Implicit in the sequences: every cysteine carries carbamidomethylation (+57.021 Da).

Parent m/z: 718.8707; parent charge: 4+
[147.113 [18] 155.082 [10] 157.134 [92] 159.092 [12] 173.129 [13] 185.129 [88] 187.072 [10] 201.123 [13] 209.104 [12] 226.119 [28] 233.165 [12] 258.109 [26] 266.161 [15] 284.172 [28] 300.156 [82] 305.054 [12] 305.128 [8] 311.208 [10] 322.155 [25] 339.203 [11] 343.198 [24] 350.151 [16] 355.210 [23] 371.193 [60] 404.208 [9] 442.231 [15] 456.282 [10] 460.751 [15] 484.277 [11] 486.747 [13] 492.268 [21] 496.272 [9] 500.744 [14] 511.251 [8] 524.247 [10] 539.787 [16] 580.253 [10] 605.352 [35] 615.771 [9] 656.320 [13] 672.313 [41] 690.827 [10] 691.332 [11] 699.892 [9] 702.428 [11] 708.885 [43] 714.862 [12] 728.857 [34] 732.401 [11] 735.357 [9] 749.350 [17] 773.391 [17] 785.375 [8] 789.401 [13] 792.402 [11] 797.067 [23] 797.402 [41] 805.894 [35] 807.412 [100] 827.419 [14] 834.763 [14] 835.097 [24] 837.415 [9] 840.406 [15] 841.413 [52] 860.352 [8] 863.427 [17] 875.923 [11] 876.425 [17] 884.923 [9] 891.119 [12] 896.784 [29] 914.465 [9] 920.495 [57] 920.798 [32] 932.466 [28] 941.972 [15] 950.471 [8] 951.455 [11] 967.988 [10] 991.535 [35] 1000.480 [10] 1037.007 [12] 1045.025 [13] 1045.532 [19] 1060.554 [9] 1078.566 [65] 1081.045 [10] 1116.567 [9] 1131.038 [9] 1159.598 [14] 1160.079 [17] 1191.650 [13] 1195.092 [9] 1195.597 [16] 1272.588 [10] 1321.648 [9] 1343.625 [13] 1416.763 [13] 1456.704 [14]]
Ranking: unknown

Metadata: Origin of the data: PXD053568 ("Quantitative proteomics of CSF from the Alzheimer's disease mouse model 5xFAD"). Organism: Mus musculus. The study tests how amyloid pathology in the 5xFAD Alzheimer's disease mouse model changes the cerebrospinal fluid proteome, using an improved CSF collection method. CSF from 7-month-old 5xFAD mice and wild-type littermates (n = 5 each) was analysed by label-free LC-MS/MS with both data-dependent and data-independent acquisition. Recorded for this sample: material: cerebrospinal fluid. Proteolytic enzyme: trypsin. Run on Q Exactive HF, fragmented with HCD.